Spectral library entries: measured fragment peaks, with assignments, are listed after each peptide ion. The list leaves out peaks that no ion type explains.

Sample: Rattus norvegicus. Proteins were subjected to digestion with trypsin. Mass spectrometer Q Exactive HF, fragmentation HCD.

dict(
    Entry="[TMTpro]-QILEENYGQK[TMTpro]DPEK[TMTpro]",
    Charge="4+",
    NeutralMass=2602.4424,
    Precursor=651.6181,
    data={136.076: (54, "Imm-Y"), 199.108: (5, "int(PE-CO)"), 213.087: (4, "int(DP)"), 215.139: (3, "int(LE-CO)"), 226.082: (8, "int(EN-H2O)"), 227.103: (4, "int(PE)"), 241.082: (10, "int(EE-H2O)"), 243.134: (7, "int(LE)"), 244.093: (3, "int(EN)"), 250.119: (5, "int(NY-CO)"), 259.092: (7, "int(EE)"), 278.113: (3, "int(NY)"), 305.214: (33, "tag ion"), 339.211: (11, "y3++"), 405.278: (10, "a1"), 433.273: (100, "b1"), 451.320: (51, "y1"), 518.362: (15, "a2"), 546.357: (97, "b2"), 548.336: (14, "int(K[TMTpro]D)"), 562.352: (5, "y2-H2O"), 580.363: (18, "y2"), 612.876: (6, "y5++"), 618.390: (5, "int(GQK[TMTpro])"), 631.446: (5, "a3"), 659.441: (44, "b3"), 676.394: (3, "int(QK[TMTpro]D)"), 677.415: (60, "y3"), 705.416: (9, "y7++"), 733.416: (19, "int(GQK[TMTpro]D)"), 760.489: (4, "a4"), 788.484: (31, "b4"), 792.442: (7, "y4"), 889.531: (2, "a5"), 917.527: (14, "b5"), 1031.569: (13, "b6")}
)
How sure: almost certain